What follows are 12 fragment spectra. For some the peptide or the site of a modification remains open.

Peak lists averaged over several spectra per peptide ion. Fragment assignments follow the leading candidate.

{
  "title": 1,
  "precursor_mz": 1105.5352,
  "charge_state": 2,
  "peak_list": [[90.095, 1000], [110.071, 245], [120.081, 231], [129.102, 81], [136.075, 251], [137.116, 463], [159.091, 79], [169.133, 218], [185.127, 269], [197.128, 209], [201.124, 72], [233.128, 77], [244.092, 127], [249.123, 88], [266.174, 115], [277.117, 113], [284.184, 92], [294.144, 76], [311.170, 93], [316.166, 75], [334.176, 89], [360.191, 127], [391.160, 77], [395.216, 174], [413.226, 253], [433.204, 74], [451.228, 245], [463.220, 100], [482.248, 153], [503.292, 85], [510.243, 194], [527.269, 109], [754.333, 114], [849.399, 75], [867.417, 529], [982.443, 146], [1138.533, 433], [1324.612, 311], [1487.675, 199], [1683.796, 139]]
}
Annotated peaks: imm(H) 110.071, imm(F) 120.081, imm(Y) 136.075, imm(W) 159.091, internal PV-CO 169.133, y1 185.127, internal PV 197.128, internal LS 201.124, internal EN 244.092, internal FE-CO 249.123, b2-H2O 266.174, internal FE 277.117, b2 284.184, internal NPV 311.170, internal PVY 360.191, internal FEN 391.160, b3-H2O 395.216, b3 413.226, y3 451.228, b4-NH3 510.243, b4 527.269, y6 754.333, y7-H2O 849.399, y7 867.417, y8 982.443, y10 1138.533, y11 1324.612, y12 1487.675, y14 1683.796
Peptide candidates:
#1 K[Label:13C(6)15N(2)]FENPVYWGVDLSSEHER[Label:13C(6)15N(4)] | near certain
Modified residues: a heavy SILAC label on K1 and a heavy SILAC label on R18 | Calculated mass: 2209.0559 Da

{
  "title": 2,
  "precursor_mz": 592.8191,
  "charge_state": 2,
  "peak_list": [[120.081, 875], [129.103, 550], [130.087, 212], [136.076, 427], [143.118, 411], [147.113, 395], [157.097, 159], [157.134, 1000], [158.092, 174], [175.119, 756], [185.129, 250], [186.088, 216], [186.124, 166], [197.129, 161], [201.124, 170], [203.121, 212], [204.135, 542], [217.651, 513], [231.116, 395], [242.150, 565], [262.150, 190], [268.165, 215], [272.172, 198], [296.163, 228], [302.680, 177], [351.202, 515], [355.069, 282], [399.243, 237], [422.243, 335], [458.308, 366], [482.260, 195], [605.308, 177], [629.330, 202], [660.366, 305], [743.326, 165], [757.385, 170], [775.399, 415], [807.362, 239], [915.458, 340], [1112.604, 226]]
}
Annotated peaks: imm(F) 120.081, a2 129.103, y1-NH3 130.087, y1 147.113, b2 157.097, y4 482.260, y5 629.330, y6 757.385, y8 915.458
Peptide candidates:
#1 VGLGTQFSFTK | near certain
Modified residues: none | Calculated mass: 1183.6237 Da

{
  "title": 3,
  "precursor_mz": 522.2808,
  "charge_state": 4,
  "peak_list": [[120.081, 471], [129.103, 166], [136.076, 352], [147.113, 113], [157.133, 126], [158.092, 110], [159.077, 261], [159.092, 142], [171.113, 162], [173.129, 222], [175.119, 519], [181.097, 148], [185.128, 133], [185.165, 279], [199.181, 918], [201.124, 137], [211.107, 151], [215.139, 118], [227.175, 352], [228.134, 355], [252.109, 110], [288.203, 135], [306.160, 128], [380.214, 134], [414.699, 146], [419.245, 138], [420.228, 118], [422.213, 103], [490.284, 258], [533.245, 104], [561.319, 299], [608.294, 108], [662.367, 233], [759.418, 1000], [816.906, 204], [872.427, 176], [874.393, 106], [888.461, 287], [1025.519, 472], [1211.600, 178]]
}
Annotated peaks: internal AL-CO 157.133, y1-NH3 158.092, imm(W) 159.092, internal AV 171.113, y1 175.119, internal AL 185.128, a2 199.181, b2 227.175, internal VQ 228.134, internal NH 252.109, y2 306.160, y7 2+ 380.214, y3 419.245, internal AVNH 422.213, y4 490.284, y5 561.319, y6 662.367, y7 759.418, y14 2+ 816.906, y15-NH3 2+ 872.427, y8 888.461, y9 1025.519, y10 1211.600
Peptide candidates:
#1 LLVQAVNHWHEPTAALMR | near certain
Modified residues: none | Calculated mass: 2085.0942 Da

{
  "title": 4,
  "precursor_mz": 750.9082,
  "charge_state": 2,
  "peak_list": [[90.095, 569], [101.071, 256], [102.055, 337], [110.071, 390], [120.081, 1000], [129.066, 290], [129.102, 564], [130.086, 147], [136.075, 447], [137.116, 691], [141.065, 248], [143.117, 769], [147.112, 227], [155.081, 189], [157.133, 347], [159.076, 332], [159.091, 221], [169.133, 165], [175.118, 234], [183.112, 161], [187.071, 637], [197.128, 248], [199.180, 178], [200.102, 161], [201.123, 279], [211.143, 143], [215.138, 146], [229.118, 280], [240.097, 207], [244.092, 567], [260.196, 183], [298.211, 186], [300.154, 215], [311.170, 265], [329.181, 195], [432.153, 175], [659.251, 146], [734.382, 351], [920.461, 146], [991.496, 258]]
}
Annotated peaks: imm(E) 102.055, y1-H2O 129.102, y1-NH3 130.086, y1 147.112, a2 159.076, b2 187.071, b3 244.092, y2 260.196
Peptide candidates:
#1 GEGIAC[Carbamidomethyl]E[Carbamidomethyl]AVALLIK | very likely
Modified residues: carbamidomethylation on C6 and carbamidomethylation on E7 | Calculated mass: 1499.8018 Da

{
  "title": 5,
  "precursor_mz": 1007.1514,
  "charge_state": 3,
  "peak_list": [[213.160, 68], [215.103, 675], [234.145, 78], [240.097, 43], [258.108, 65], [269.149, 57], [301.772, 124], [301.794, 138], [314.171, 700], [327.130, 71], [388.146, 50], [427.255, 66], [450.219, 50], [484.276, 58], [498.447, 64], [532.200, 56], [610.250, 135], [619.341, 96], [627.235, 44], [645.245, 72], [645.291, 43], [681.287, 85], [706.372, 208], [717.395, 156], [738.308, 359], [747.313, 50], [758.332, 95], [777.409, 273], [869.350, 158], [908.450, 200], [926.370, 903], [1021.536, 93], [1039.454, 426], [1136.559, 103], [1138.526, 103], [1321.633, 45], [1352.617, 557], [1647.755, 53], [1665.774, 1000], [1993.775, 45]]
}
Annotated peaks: b2 213.160, y6 619.341, y7 706.372, y8 777.409, y9 908.450, y10 1021.536, y11 1136.559, y13 1321.633
Peptide candidates:
#1 VLMM[Oxidation]FFPQLAMAAGSSGQDLMASGNTTVK | long shot
#2 VLM[Oxidation]MFFPQLAMAAGSSGQDLMASGNTTVK | long shot
#3 VLMMFFPQLAM[Oxidation]AAGSSGQDLMASGNTTVK | long shot

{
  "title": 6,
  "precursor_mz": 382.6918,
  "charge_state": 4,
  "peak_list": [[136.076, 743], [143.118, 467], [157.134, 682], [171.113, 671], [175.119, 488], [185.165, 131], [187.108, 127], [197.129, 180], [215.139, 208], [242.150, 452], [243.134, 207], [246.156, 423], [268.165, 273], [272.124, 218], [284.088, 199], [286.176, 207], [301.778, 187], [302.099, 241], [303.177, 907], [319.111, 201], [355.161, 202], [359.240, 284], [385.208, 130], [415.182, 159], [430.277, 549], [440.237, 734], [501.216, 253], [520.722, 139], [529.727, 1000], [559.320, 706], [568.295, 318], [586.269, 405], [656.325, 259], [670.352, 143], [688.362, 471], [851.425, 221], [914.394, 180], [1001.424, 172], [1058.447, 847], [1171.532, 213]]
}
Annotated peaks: imm(Y) 136.076, a2 157.134, y1 175.119, y2 246.156, b3-H2O 268.165, b3 286.176, y3 359.240, internal EAIA 385.208, y4 430.277, y5 559.320, y6-H2O 670.352, y6 688.362, y7 851.425
Peptide candidates:
#1 LATLPT[Phospho]YEEAIAR | toss-up
#2 LATLPTY[Phospho]EEAIAR | long shot
#3 LAT[Phospho]LPTYEEAIAR | long shot

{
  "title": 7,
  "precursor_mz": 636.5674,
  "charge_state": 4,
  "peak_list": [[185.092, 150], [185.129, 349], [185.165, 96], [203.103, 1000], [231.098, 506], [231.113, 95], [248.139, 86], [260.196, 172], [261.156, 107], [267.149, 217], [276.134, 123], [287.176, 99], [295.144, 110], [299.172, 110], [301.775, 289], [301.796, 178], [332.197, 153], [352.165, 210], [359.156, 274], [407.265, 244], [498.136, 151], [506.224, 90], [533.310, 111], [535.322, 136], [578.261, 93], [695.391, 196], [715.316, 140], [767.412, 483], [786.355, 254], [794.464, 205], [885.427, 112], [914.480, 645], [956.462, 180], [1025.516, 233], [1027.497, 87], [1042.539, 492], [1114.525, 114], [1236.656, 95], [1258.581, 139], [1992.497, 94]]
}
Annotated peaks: y2 261.156, y5 578.261, y6 715.316, y7 786.355, y8 885.427, y9 956.462, y10 1027.497, y11 1114.525, y13 1258.581
Peptide candidates:
#1 T[Phospho]QAKKIAFFGLGSSAAVAHDAMNK | very likely
Modified residues: phosphorylation on T1 | Calculated mass: 2542.2403 Da

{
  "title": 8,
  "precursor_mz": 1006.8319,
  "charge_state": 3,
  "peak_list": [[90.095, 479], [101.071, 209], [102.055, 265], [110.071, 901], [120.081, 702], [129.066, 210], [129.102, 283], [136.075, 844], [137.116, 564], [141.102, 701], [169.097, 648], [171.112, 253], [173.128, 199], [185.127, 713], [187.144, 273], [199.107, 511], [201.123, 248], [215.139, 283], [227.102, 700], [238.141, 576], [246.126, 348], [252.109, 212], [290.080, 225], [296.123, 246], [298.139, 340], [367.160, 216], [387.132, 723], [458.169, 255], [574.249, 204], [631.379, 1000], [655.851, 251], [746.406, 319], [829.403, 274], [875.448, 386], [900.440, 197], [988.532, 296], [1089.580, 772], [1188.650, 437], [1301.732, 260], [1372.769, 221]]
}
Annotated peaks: imm(E) 102.055, imm(H) 110.071, imm(F) 120.081, imm(Y) 136.075, a2 141.102, b2 169.097, b3 298.139, internal PEC[Carbamidomethyl] 387.132, b4 458.169
Peptide candidates:
#1 APEC[Carbamidomethyl]IEFANKHNM[Carbamidomethyl]ALVTIEDLVAYR[Carbamidomethyl] | long shot
#2 APEC[Carbamidomethyl]IEFANKH[Carbamidomethyl]NMALVTIEDLVAYR[Carbamidomethyl] | long shot
#3 APEC[Carbamidomethyl]IEFANK[Carbamidomethyl]HNMALVTIEDLVAYR[Carbamidomethyl] | long shot

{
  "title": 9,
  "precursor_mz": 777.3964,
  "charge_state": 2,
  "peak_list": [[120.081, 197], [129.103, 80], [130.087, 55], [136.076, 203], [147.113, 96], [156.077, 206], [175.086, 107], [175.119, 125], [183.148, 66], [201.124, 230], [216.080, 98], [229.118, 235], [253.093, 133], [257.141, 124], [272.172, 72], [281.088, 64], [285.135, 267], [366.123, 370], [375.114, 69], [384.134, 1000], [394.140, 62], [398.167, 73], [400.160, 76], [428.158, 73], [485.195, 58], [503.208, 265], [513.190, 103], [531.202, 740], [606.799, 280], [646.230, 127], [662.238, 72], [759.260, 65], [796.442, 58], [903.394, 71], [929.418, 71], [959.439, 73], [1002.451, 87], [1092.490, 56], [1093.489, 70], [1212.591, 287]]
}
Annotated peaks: y1-H2O 129.103, y1-NH3 130.087, y1 147.113, a2 201.124, b2 229.118, y11 2+ 606.799, y9 1002.451, y11 1212.591
Peptide candidates:
#1 DLLPLVEGC[Carbamidomethyl]TVSTK with a sodium ion in place of a proton (+21.982 Da); the site is not settled | very likely

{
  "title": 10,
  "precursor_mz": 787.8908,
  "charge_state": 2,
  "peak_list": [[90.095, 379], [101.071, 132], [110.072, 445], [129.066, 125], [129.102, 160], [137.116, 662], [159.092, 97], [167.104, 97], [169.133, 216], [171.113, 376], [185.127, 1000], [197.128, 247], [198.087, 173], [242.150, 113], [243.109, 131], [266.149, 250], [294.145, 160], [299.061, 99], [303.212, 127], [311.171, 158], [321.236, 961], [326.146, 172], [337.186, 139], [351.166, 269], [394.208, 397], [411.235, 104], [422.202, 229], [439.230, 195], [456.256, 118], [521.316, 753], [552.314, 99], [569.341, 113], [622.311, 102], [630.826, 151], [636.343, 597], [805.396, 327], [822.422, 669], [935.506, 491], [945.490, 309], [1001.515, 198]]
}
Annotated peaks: imm(W) 159.092, b2 171.113, b3 242.150
Peptide candidates:
#1 IGANM[Carbamidomethyl]IWDAEK[Carbamidomethyl]R[Carbamidomethyl] | toss-up
#2 IGANM[Carbamidomethyl]IWDAE[Carbamidomethyl]KR[Carbamidomethyl] | long shot
#3 IGANM[Carbamidomethyl]IWD[Carbamidomethyl]AEKR[Carbamidomethyl] | long shot

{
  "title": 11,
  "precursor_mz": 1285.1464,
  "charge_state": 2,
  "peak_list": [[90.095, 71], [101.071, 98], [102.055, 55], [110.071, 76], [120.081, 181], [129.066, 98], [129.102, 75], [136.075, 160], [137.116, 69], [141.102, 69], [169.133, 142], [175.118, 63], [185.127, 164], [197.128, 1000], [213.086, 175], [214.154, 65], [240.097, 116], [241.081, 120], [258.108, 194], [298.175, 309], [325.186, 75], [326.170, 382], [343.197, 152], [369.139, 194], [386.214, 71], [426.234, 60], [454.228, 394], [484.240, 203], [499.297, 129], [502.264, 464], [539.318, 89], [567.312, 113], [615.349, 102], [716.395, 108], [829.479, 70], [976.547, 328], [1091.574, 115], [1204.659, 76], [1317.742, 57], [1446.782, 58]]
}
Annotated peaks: imm(Q) 101.071, imm(E) 102.055, imm(F) 120.081, imm(Y) 136.075
Peptide candidates:
#1 LM[Carbamidomethyl]EQITTSDELIDFLTLPGYR[Carbamidomethyl] | long shot
#2 LMEQITTSDELID[Carbamidomethyl]FLTLPGYR[Carbamidomethyl] | long shot
#3 LMEQITTSDE[Carbamidomethyl]LIDFLTLPGYR[Carbamidomethyl] | long shot
#4 LMEQITTSD[Carbamidomethyl]ELIDFLTLPGYR[Carbamidomethyl] | long shot

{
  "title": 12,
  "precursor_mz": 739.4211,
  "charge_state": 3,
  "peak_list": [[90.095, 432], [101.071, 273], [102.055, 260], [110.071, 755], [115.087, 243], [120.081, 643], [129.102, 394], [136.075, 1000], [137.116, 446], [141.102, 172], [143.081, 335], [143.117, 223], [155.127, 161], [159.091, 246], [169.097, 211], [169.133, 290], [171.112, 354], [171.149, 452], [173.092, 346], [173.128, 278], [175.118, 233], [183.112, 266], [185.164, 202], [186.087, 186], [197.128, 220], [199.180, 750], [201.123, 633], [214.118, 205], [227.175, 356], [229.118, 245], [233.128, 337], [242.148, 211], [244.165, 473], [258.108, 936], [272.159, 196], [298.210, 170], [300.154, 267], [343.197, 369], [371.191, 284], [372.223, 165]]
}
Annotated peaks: imm(Q) 101.071, y1-H2O 129.102, b2-NH3 183.112, y2 244.165, y4 372.223
Peptide candidates:
#1 AKDATNK[Label:13C(6)15N(2)]AADIVLQAAIAAGAPK | toss-up

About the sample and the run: The biological material was derived from Escherichia coli. Fragmentation type: HCD.